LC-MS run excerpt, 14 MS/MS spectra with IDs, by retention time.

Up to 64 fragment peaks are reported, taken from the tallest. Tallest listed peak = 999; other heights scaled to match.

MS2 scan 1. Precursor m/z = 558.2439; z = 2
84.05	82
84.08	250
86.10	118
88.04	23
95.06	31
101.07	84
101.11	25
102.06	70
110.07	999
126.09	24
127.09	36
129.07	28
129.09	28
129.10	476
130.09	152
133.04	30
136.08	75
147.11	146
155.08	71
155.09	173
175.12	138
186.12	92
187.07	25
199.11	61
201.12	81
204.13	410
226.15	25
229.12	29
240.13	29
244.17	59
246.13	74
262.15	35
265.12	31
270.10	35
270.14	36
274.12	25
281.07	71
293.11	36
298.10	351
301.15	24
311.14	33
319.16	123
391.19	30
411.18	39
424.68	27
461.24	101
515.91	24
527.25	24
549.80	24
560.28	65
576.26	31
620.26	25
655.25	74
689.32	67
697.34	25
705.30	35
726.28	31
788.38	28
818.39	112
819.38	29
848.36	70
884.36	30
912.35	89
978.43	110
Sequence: HC(+57.02)LEDAADGK - 99%
Precursor mass error: +1.7 ppm; Backbone bonds with an ion: 9 of 9; Protein: Complement factor D (CFD, P00746); Species: Homo sapiens; Order taken from the database: none
Ion assignments: imm. E-H2O = 84.05, imm. K-NH3 = 84.08, imm. L/I = 86.10, imm. D = 88.04, imm. K = 101.11, imm. E = 102.06, imm. H = 110.07, y1-H2O = 129.10, y1-NH3 = 130.09, imm. C(cam) = 133.04, y1 = 147.11, y2-H2O = 186.12, int. DA = 187.07, y2 = 204.13, int. C(+57.02)L-CO = 246.13, a2 = 270.10, int. C(+57.02)L = 274.12, b2 = 298.10, y3-H2O = 301.15, y3 = 319.16, b3 = 411.18, y5 = 461.24, y6 = 576.26, b5 = 655.25, y7 = 705.30, b6 = 726.28, y8 = 818.39, b8 = 912.35, y9 = 978.43

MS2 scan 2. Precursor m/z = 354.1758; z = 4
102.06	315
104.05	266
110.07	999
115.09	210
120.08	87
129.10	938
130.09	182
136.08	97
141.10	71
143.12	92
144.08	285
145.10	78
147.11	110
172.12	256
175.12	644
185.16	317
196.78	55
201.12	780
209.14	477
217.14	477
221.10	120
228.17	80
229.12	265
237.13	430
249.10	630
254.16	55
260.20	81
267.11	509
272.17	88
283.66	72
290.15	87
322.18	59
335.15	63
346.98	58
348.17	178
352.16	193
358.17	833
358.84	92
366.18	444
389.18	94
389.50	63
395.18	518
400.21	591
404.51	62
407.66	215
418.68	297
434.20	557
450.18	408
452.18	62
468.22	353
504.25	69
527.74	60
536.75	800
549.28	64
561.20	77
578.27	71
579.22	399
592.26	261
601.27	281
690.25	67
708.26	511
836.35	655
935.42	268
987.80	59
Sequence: LVEHVKEEC(+57.02)DR - 99%
Precursor mass error: +1.6 ppm; Backbone bonds with an ion: 10 of 10; Protein: Prosaposin (PSAP, P07602); Species: Homo sapiens; Order taken from the database: none
Ion assignments: imm. E = 102.06, imm. H = 110.07, y1 = 175.12, a2 = 185.16, int. VE-CO = 201.12, int. HV-CO = 209.14, int. VK = 228.17, int. VE = 229.12, int. HV = 237.13, int. EH-H2O = 249.10, int. EH = 267.11, y2 = 290.15, int. VEH-H2O = 348.17, y8³⁺ = 358.17, int. VEH = 366.18, y6²⁺ = 418.68, y10³⁺ = 434.20, y3 = 450.18, y7²⁺ = 468.22, y8-H2O²⁺ = 527.74, y8²⁺ = 536.75, y4-H2O = 561.20, y4 = 579.22, y9-H2O²⁺ = 592.26, y9²⁺ = 601.27, y5-H2O = 690.25, y5 = 708.26, y6 = 836.35, y7 = 935.42

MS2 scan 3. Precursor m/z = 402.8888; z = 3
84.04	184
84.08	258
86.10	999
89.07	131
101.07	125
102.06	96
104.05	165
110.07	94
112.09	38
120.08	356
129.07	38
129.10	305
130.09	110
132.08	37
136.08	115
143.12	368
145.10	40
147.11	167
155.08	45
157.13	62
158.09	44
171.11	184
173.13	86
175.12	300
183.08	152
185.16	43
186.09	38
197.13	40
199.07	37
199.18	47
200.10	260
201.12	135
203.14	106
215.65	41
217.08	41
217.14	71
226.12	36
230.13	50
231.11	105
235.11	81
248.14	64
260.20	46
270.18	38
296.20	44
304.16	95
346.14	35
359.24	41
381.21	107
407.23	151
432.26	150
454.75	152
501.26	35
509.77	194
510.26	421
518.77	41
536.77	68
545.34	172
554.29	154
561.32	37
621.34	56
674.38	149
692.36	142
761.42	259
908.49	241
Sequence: VAQFSEIKER - 99%
Precursor mass error: +3.4 ppm; Backbone bonds with an ion: 9 of 9; Protein: Bridging integrator 2 (BIN2, Q9UBW5); Species: Homo sapiens; Order taken from the database: none
Ion assignments: imm. E-H2O = 84.04, imm. K-NH3 = 84.08, imm. L/I = 86.10, imm. Q = 101.07, imm. E = 102.06, imm. R-NH3 = 112.09, imm. F = 120.08, a2 = 143.12, y1-NH3 = 158.09, b2 = 171.11, y1 = 175.12, int. SE-H2O = 199.07, int. AQ = 200.10, int. SE = 217.08, int. FS = 235.11, y2 = 304.16, y6²⁺ = 381.21, y3 = 432.26, y7²⁺ = 454.75, y8-H2O²⁺ = 509.77, y8-NH3²⁺ = 510.26, y8²⁺ = 518.77, y4 = 545.34, y9²⁺ = 554.29, y5 = 674.38, y6 = 761.42, y7 = 908.49

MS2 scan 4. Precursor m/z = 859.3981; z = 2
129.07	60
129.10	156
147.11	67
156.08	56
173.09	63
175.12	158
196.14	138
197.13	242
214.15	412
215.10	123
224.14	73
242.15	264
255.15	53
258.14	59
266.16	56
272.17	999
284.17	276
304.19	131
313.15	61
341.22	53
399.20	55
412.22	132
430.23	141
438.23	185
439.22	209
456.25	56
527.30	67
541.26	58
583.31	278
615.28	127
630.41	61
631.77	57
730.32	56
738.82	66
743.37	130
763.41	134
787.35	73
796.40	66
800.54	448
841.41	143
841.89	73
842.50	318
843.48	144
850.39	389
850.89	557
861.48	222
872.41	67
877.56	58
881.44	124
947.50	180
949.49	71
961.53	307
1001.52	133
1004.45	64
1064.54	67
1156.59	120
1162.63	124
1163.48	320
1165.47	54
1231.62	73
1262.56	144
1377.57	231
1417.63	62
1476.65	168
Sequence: QIVDVC(+57.02)MESEKDHK - 99%
Precursor mass error: +0.3 ppm; Backbone bonds with an ion: 10 of 13; Protein: Probable ATP-dependent RNA helicase DDX17 (DDX17, Q92841); Species: Homo sapiens; Order taken from the database: Q1-I2, C6-M7, S9-E10
Ion assignments: y1-H2O = 129.10, y1 = 147.11, a2 = 214.15, b2-H2O = 224.14, b2 = 242.15, y2-H2O = 266.16, y2 = 284.17, b3 = 341.22, y3 = 399.20, b4-H2O = 438.23, b4-NH3 = 439.22, b4 = 456.25, y4 = 527.30, y10²⁺ = 631.77, y12-NH3²⁺ = 730.32, y6 = 743.37, prec-H2O²⁺ = 850.39, prec-NH3²⁺ = 850.89, y7 = 872.41, y9 = 1163.48, y10 = 1262.56, y11 = 1377.57, y12 = 1476.65

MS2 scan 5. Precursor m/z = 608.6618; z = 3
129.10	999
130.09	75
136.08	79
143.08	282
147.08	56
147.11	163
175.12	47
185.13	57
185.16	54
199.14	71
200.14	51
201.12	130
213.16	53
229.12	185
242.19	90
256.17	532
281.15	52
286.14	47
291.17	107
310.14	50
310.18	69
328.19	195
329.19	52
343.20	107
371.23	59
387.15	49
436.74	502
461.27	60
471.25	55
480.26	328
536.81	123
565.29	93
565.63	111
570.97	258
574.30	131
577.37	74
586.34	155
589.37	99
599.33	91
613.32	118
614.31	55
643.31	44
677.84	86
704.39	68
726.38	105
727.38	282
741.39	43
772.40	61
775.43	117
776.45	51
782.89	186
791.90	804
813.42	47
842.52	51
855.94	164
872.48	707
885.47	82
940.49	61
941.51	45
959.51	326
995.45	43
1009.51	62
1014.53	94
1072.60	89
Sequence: IKEVEERPAPTPWGSK - 99%
Precursor mass error: +3.2 ppm; Backbone bonds with an ion: 10 of 15; Protein: Actin-related protein 2/3 complex subunit 1B (ARPC1B, O15143); Species: Homo sapiens; Order taken from the database: E6-R7, P8-A9, P10-T11, P12-W13, G14-S15
Ion assignments: y1-H2O = 129.10, y1-NH3 = 130.09, y1 = 147.11, b2 = 242.19, y3 = 291.17, b3 = 371.23, y15³⁺ = 570.97, y5 = 574.30, b5 = 599.33, y11²⁺ = 613.32, y12²⁺ = 677.84, y13²⁺ = 727.38, y7 = 772.40, y14-H2O²⁺ = 782.89, y14²⁺ = 791.90, y15²⁺ = 855.94, y9 = 940.49

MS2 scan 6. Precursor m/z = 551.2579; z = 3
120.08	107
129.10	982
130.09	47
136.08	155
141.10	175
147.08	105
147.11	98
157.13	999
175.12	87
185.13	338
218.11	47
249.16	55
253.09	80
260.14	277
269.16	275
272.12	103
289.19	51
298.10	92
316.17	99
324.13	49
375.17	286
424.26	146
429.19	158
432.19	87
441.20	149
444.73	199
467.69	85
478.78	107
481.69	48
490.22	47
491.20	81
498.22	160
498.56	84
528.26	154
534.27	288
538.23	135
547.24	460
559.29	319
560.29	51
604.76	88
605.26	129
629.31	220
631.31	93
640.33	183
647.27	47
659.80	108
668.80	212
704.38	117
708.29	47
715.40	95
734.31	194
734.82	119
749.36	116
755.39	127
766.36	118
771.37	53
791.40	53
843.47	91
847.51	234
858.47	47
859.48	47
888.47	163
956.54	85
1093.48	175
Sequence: AIMKDPDDHTVC(+57.02)HL - 99%
Precursor mass error: +1.5 ppm; Backbone bonds with an ion: 10 of 13; Protein: NADH-cytochrome b5 reductase 3 (CYB5R3, P00387); Species: Homo sapiens; Order taken from the database: A1-I2, P6-D7, H13-L14
Ion assignments: a2 = 157.13, b2 = 185.13, int. DH = 253.09, int. MK = 260.14, y2 = 269.16, int. C(+57.02)H = 298.10, b3 = 316.17, int. MKD = 375.17, y3 = 429.19, y7-H2O²⁺ = 432.19, y7²⁺ = 441.20, y4 = 528.26, y9-H2O²⁺ = 538.23, y9²⁺ = 547.24, b5 = 559.29, y10²⁺ = 604.76, y10²⁺ M+1 = 605.26, y5 = 629.31, y11-H2O²⁺ = 659.80, y11²⁺ = 668.80, y12²⁺ = 734.31, y6 = 766.36, b7 = 771.37, y9 = 1093.48

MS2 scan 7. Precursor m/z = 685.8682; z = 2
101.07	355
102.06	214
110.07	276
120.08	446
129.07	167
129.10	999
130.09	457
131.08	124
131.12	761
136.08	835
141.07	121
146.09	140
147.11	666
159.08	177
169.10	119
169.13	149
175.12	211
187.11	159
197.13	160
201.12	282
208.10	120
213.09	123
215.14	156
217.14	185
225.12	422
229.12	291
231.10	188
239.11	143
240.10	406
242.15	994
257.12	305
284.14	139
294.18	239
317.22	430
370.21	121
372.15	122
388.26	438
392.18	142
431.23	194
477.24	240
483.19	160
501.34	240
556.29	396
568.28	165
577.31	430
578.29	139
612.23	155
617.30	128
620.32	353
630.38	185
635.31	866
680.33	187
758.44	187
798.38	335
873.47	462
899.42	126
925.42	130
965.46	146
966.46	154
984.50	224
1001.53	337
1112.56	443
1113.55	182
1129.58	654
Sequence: IQQQDQELAGLK - 99%
Precursor mass error: +1.2 ppm; Backbone bonds with an ion: 9 of 11; Protein: Nuclear mitotic apparatus protein 1 (NUMA1, Q14980); Species: Homo sapiens; Order taken from the database: I1-Q2, G10-L11
Ion assignments: imm. Q = 101.07, imm. E = 102.06, y1-H2O = 129.10, y1-NH3 = 130.09, y1 = 147.11, b2-NH3 = 225.12, b2 = 242.15, y3 = 317.22, b3 = 370.21, int. QQD = 372.15, y4 = 388.26, y5 = 501.34, y10-H2O²⁺ = 556.29, y11-H2O²⁺ = 620.32, y6 = 630.38, y7 = 758.44, y8 = 873.47, b8-NH3 = 966.46, y9-NH3 = 984.50, y9 = 1001.53, y10-NH3 = 1112.56, y10 = 1129.58

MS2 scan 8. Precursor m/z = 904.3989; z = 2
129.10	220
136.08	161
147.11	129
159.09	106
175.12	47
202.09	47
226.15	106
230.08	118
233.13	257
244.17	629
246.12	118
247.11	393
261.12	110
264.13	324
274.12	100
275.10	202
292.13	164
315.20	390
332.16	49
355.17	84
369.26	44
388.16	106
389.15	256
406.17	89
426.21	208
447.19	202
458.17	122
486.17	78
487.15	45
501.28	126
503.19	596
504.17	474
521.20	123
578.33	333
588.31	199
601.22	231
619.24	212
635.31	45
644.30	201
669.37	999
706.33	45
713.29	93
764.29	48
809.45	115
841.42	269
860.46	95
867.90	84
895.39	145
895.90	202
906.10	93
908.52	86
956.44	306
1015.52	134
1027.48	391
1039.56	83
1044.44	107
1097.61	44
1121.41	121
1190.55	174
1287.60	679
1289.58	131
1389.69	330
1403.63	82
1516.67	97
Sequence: QYNDPYADGDPAWAPK - 99%
Precursor mass error: -0.9 ppm; Backbone bonds with an ion: 12 of 15; Protein: Abl interactor 1 (ABI1, Q8IZP0); Species: Homo sapiens; Order taken from the database: Q1-Y2, G9-D10, P11-A12
Ion assignments: y1-H2O = 129.10, imm. Y = 136.08, y1 = 147.11, imm. W = 159.09, y2-H2O = 226.15, int. ND = 230.08, int. PY-CO = 233.13, y2 = 244.17, int. PY = 261.12, a2 = 264.13, b2-H2O = 274.12, b2-NH3 = 275.10, b2 = 292.13, y3 = 315.20, int. PYA = 332.16, int. PAW = 355.17, b3-H2O = 388.16, b3-NH3 = 389.15, b3 = 406.17, int. PAWA = 426.21, int. DPYA = 447.19, y4 = 501.28, b4-H2O = 503.19, b4-NH3 = 504.17, b4 = 521.20, b5-NH3 = 601.22, int. PYADGD = 619.24, y12²⁺ = 644.30, y6 = 669.37, b6-NH3 = 764.29, y8 = 841.42, prec-H2O²⁺ = 895.39, prec-H2O²⁺ M+1 = 895.90, y9 = 956.44, y10 = 1027.48, b10-H2O = 1121.41, y11 = 1190.55, y12 = 1287.60, y14 = 1516.67

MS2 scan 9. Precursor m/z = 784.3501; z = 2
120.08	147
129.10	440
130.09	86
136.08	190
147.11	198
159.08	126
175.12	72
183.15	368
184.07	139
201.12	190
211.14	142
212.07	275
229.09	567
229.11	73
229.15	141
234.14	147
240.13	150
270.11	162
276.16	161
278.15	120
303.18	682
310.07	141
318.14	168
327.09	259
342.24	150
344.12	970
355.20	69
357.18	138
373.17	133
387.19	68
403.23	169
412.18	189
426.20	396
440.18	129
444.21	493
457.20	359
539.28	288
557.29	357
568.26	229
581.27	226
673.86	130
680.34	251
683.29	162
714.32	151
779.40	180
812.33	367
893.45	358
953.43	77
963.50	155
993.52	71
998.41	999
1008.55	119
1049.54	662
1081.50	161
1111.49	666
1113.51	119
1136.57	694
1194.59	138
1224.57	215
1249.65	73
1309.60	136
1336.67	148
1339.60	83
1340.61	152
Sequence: NNDLLWEDYEEK - 99%
Precursor mass error: +1.2 ppm; Backbone bonds with an ion: 9 of 11; Protein: Bridging integrator 2 (BIN2, Q9UBW5); Species: Homo sapiens; Order taken from the database: Y9-E10
Ion assignments: y1-H2O = 129.10, y1-NH3 = 130.09, imm. Y = 136.08, y1 = 147.11, b2-NH3 = 212.07, b2 = 229.09, y2 = 276.16, b3-NH3 = 327.09, b3 = 344.12, y3-H2O = 387.19, b4-NH3 = 440.18, b4 = 457.20, y4 = 568.26, y5 = 683.29, y6 = 812.33, y7 = 998.41, y8 = 1111.49, y9 = 1224.57, y10 = 1339.60

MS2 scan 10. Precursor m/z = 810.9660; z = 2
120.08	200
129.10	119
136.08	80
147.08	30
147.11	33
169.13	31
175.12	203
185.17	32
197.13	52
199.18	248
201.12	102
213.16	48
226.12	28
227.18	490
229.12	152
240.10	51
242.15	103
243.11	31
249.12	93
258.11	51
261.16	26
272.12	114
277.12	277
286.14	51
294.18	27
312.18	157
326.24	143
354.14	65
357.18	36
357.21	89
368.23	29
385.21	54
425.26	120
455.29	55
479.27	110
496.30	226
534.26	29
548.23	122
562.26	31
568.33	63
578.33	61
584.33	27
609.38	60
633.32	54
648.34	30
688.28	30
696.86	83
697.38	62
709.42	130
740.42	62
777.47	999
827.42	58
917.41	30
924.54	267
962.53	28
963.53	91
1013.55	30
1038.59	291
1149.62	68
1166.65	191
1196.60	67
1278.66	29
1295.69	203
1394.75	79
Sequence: LLVEQNFPAIAIHR - 99%
Precursor mass error: +1.7 ppm; Backbone bonds with an ion: 11 of 13; Order taken from the database: P8-A9
Ion assignments: imm. F = 120.08, y1 = 175.12, int. LV-CO = 185.17, a2 = 199.18, int. VE-CO = 201.12, int. LV = 213.16, b2 = 227.18, int. VE = 229.12, int. EQ-H2O = 240.10, int. QN = 243.11, int. EQ = 258.11, y2 = 312.18, b3 = 326.24, int. VEQ = 357.18, y3 = 425.26, b4 = 455.29, y4-NH3 = 479.27, y4 = 496.30, y5 = 609.38, y11²⁺ = 648.34, b6 = 697.38, y7 = 777.47, b7-NH3 = 827.42, y8 = 924.54, y9 = 1038.59, y10-NH3 = 1149.62, y10 = 1166.65, y11-NH3 = 1278.66, y11 = 1295.69, y12 = 1394.75

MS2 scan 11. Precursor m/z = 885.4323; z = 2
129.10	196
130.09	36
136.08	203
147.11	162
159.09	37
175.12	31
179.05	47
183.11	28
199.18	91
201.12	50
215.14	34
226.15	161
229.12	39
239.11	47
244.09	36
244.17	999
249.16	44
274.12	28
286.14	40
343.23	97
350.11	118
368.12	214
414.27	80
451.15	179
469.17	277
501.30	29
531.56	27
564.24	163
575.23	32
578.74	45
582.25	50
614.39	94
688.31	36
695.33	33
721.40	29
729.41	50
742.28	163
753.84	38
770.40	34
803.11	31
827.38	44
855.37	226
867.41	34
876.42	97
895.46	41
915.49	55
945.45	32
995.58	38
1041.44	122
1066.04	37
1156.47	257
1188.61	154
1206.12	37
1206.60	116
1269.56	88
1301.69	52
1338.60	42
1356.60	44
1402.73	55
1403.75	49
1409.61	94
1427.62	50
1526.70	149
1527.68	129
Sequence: DDHTIC(+57.02)LWDISAVPK - 99%
Precursor mass error: +2.6 ppm; Backbone bonds with an ion: 13 of 14; Protein: Histone-binding protein RBBP4 (RBBP4, Q09028); Species: Homo sapiens; Order taken from the database: none
Ion assignments: y1-H2O = 129.10, y1-NH3 = 130.09, y1 = 147.11, imm. W = 159.09, int. IS-H2O = 183.11, int. IS = 201.12, int. TI = 215.14, y2-H2O = 226.15, int. DI = 229.12, int. HT = 239.11, y2 = 244.17, int. IC(+57.02) = 274.12, y3 = 343.23, b3-H2O = 350.11, b3 = 368.12, y4 = 414.27, b4-H2O = 451.15, b4 = 469.17, y5 = 501.30, b5-H2O = 564.24, int. C(+57.02)LWD = 575.23, b9²⁺ = 578.74, b5 = 582.25, y6 = 614.39, y7 = 729.41, b6 = 742.28, y13²⁺ = 770.40, b7 = 855.37, prec-H2O²⁺ = 876.42, y8 = 915.49, b8 = 1041.44, b9 = 1156.47, y10 = 1188.61, b10 = 1269.56, y11 = 1301.69, b11-H2O = 1338.60, b11 = 1356.60, y12 = 1402.73, b12-H2O = 1409.61, b12 = 1427.62, b13 = 1526.70

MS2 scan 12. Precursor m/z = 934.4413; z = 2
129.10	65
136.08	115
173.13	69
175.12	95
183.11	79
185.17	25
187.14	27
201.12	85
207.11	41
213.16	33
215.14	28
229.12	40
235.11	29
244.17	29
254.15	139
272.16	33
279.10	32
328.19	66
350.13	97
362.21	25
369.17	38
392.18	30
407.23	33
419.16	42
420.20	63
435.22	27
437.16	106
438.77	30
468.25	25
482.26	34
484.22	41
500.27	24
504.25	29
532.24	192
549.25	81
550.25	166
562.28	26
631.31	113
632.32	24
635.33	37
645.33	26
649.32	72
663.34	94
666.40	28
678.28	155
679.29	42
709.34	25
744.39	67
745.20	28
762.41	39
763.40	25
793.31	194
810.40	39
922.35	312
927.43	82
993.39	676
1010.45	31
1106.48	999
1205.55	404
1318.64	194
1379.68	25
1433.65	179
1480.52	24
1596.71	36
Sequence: LSAYDLVLAEDEEMNR - 99%
Precursor mass error: +0.6 ppm; Backbone bonds with an ion: 13 of 15; Protein: Guanine nucleotide-binding protein G(i) subunit alpha-2 (GNAI2, P04899); Species: Homo sapiens; Order taken from the database: L1-S2, M14-N15
Ion assignments: imm. Y = 136.08, a2 = 173.13, y1 = 175.12, b2-H2O = 183.11, int. LV-CO = 185.17, b2 = 201.12, int. AY-CO = 207.11, int. LV = 213.16, int. DL = 229.12, int. AY = 235.11, a3 = 244.17, b3-H2O = 254.15, b3 = 272.16, int. YD = 279.10, int. DLV = 328.19, int. AYD = 350.13, int. YDL = 392.18, a4 = 407.23, y3 = 420.20, b4 = 435.22, int. SAYD = 437.16, b5-H2O = 532.24, y4 = 549.25, b5 = 550.25, b6-H2O = 645.33, b6 = 663.34, y5 = 678.28, b7-H2O = 744.39, b7 = 762.41, y6 = 793.31, y7 = 922.35, y8 = 993.39, y9 = 1106.48, y10 = 1205.55, y11 = 1318.64, y12 = 1433.65, y13 = 1596.71

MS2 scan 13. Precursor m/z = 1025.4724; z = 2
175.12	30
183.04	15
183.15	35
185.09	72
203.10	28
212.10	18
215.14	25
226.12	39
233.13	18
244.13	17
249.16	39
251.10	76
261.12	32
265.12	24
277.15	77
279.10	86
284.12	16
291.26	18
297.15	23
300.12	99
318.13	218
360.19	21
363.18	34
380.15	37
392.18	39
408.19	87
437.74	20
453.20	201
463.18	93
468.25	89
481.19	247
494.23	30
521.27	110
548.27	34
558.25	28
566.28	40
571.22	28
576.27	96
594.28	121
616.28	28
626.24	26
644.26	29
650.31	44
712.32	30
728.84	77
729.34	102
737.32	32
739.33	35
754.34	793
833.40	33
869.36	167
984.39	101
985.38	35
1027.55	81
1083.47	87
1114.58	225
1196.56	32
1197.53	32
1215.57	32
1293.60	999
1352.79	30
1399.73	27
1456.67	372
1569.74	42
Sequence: TTDYIYPIVDDPYMMGR - 99%
Precursor mass error: +3.9 ppm; Backbone bonds with an ion: 13 of 16; Protein: Selenide, water dikinase 1 (SEPHS1, P49903); Species: Homo sapiens; Order taken from the database: P12-Y13, M15-G16
Ion assignments: y1 = 175.12, b2-H2O = 185.09, b2 = 203.10, int. YP-CO = 233.13, int. YI-CO = 249.16, int. DY-CO = 251.10, int. YP = 261.12, int. YI = 277.15, int. DY = 279.10, b3-H2O = 300.12, b3 = 318.13, y3 = 363.18, int. TDY = 380.15, a4 = 453.20, b4-H2O = 463.18, b4 = 481.19, y4 = 494.23, a5 = 566.28, b5-H2O = 576.27, b5 = 594.28, y12²⁺ = 728.84, y12²⁺ M+1 = 729.34, y6-NH3 = 737.32, b6-H2O = 739.33, y6 = 754.34, y7 = 869.36, y8 = 984.39, y9 = 1083.47, y10 = 1196.56, y11 = 1293.60, y12 = 1456.67, y13 = 1569.74

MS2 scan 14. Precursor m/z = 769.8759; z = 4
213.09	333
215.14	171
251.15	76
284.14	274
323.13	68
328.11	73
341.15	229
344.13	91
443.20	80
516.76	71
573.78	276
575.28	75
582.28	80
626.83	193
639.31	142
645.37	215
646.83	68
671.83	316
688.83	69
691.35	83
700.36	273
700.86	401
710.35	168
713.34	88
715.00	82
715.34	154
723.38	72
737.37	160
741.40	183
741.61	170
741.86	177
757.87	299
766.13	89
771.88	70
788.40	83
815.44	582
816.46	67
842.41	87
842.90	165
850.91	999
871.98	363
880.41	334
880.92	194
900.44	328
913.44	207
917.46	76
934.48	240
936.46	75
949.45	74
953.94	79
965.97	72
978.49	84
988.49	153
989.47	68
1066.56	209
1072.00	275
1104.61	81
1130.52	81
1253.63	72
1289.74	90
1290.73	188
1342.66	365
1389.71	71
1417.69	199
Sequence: NPQTHLKDPDMVWDFWSLRPESLHQ - 90%
Precursor mass error: +2.7 ppm; Backbone bonds with an ion: 11 of 24; Protein: Catalase (CAT, P04040); Species: Homo sapiens; Order taken from the database: N1-L6, K7-D8, P9-D10, S17-R19, P20-L23, H24-Q25
Ion assignments: y2 = 284.14, b3-NH3 = 323.13, int. DPD = 328.11, int. PDM = 344.13, int. PDMV = 443.20, b10²⁺ = 573.78, y10²⁺ = 626.83, b11²⁺ = 639.31, b12²⁺ = 688.83, b6 = 691.35, y11²⁺ = 700.36, y11²⁺ M+1 = 700.86, y6 = 710.35, y17³⁺ = 715.00, y17³⁺ M+1 = 715.34, y12²⁺ = 757.87, y13-NH3²⁺ = 842.41, y13²⁺ = 850.91, y14²⁺ = 900.44, b8-NH3 = 917.46, b8 = 934.48, y15²⁺ = 965.97, y9 = 1066.56, y17²⁺ = 1072.00

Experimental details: Material from Homo sapiens was analysed. Fragmented using HCD.